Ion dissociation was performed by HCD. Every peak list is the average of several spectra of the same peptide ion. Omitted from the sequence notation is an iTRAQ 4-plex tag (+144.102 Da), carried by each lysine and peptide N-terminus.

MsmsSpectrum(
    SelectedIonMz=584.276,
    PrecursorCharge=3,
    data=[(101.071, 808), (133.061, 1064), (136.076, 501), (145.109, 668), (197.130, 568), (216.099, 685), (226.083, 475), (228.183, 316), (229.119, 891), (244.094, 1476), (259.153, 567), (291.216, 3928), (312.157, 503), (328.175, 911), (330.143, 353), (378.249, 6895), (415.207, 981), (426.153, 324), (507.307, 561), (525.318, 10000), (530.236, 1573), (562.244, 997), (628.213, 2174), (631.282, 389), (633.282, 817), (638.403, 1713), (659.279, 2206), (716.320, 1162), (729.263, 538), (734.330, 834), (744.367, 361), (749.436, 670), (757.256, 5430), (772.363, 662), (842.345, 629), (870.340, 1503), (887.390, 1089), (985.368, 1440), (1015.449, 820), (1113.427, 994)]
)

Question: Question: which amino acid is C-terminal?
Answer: Lysine, symbol K.

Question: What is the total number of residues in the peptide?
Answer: 12 residues long.

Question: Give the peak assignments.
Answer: 291.216 y1+ +K, 378.249 y2+ +S, 525.318 y3+ +F, 638.403 y4+ +I, 259.153 b1+ +N, 426.153 b2+ +S[+79.9663], 628.213 b4+ +SD, 757.256 b5+ +E, 870.340 b6+ +I, 985.368 b7+ +D, 1113.427 b8+ +Q, 507.307 y3-H2O+, 749.436 y5-NH3+, 328.175 b2-H3PO4+, 415.207 b3-H3PO4+, 530.236 b4-H3PO4+, 659.279 b5-H3PO4+, 772.363 b6-H3PO4+, 887.390 b7-H3PO4+, 1015.449 b8-H3PO4+, 729.263 a5+, 842.345 a6+, 216.099 DQ-CO internal, 229.119 ID internal, 244.094 DQ internal, 101.071 Q immonium, 145.109 whole tag

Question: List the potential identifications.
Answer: NS[+79.9663]SDEIDQIFSK
ID confidence: fairly confident

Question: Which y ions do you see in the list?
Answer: y1, y2, y3 and y4.

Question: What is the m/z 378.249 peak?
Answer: m/z 378.249: y2+, the last 2 residues (SK), charge 1+.

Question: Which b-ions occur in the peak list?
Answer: b1, b2, b4, b5, b6, b7 and b8.